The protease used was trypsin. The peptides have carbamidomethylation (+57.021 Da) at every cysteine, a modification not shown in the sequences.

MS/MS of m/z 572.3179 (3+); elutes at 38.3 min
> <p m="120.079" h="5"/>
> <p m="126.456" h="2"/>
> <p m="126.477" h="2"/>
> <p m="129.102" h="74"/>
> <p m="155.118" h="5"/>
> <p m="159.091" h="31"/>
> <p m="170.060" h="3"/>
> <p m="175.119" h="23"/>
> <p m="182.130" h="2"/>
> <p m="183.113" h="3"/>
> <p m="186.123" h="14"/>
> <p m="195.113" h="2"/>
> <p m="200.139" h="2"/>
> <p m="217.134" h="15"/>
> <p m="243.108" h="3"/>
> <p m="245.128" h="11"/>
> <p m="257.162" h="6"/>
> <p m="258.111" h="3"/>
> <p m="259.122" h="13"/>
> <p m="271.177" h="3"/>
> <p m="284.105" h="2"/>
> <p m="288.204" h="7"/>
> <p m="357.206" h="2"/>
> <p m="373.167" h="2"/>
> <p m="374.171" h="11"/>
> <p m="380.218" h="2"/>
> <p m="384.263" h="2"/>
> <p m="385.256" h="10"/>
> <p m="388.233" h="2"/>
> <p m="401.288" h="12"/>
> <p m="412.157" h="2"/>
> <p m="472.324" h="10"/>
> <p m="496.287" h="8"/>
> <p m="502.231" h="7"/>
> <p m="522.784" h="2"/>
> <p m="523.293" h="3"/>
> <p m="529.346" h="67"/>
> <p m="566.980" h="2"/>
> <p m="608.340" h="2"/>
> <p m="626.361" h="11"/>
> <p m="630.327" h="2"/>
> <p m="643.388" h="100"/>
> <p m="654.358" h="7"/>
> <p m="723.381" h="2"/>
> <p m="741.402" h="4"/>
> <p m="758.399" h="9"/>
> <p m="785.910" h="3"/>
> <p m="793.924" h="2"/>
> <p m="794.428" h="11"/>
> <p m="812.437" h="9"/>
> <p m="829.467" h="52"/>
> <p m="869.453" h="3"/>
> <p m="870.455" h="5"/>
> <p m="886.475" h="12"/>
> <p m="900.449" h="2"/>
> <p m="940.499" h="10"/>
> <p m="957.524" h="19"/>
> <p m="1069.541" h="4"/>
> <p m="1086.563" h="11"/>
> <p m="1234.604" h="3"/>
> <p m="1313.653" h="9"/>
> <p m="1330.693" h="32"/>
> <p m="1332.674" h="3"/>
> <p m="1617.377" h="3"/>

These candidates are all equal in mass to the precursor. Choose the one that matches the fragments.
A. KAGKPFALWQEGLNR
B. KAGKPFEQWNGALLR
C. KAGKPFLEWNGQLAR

B

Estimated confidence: firm, 99%
Matched peaks: 643.388 [y6] | 529.346 [y5] | 829.467 [y7] | 1330.693 [y11] | 159.091 [imm W] | 175.119 [y1] | 957.524 [y8] | 217.134 [internal PF-CO] | 186.123 [internal GK] | 401.288 [y3] | 886.475 [b8] | 626.361 [y6-NH3] | 245.128 [internal PF] | 374.171 [internal PFE] | 1086.563 [y9] | 472.324 [y4] | 385.256 [b4] | 940.499 [y8-NH3] | 1313.653 [y11-NH3] | 758.399 [y13^2] | 812.437 [y7-NH3] | 502.231 [internal PFEQ] | 288.204 [y2] | 257.162 [b3] | 120.079 [b3-H2O^2] | 1069.541 [y9-NH3] | 741.402 [b7-NH3] | 183.113 [b2-NH3] | 243.108 [internal NGA] | 869.453 [b8-NH3] | 271.177 [y2-NH3] | 384.263 [y3-NH3] | 182.130 [b2-H2O] | 200.139 [b2] | 793.924 [y14^2]